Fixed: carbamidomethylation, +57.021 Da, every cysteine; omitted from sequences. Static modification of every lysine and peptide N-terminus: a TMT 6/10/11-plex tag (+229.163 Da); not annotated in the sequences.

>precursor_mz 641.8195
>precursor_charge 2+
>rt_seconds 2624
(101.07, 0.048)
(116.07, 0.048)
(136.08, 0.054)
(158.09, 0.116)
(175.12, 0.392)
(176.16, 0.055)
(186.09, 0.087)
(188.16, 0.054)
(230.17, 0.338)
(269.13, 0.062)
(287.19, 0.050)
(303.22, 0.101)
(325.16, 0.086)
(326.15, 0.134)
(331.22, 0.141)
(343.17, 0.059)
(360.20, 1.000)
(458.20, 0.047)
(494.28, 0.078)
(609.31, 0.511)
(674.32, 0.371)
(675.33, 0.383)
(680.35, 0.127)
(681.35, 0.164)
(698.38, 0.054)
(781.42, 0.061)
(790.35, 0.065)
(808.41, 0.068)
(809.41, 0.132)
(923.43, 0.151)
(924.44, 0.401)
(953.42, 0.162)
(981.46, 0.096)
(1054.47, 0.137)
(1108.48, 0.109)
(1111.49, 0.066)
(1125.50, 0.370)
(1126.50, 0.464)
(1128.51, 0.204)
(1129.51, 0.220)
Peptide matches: {"TYDAQDGQR": "99%"}
PTMs: only the fixed ones
Formula: C50[13C]4H84N15[15N]O20
Theoretical neutral mass: 1281.6152 Da
Precursor error: +7.2 ppm
Intensity explained: 51%
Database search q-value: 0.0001
Neutral mass: 1281.624 Da
Ion assignments: 101.07 [imm. Q], 136.08 [imm. Y], 158.09 [y1-NH3], 175.12 [y1], 186.09 [GQ internal], 230.17 [whole tag], 303.22 [a1], 331.22 [b1], 343.17 [y3-NH3], 360.20 [y3], 458.20 [y4-NH3], 494.28 [b2], 609.31 [b3], 674.32 [y6], 680.35 [b4], 808.41 [b5], 923.43 [b6]

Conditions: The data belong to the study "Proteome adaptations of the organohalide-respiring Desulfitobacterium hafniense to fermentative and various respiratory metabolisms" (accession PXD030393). The biological material was derived from Desulfitobacterium hafniense DCB-2. Recorded for this sample: strain: DCB-2; material: cells; extract: OFF-Gel peptide fraction; fraction: 01. Digest: trypsin. Instrument used: Orbitrap Fusion Lumos. Fragmentation used: HCD.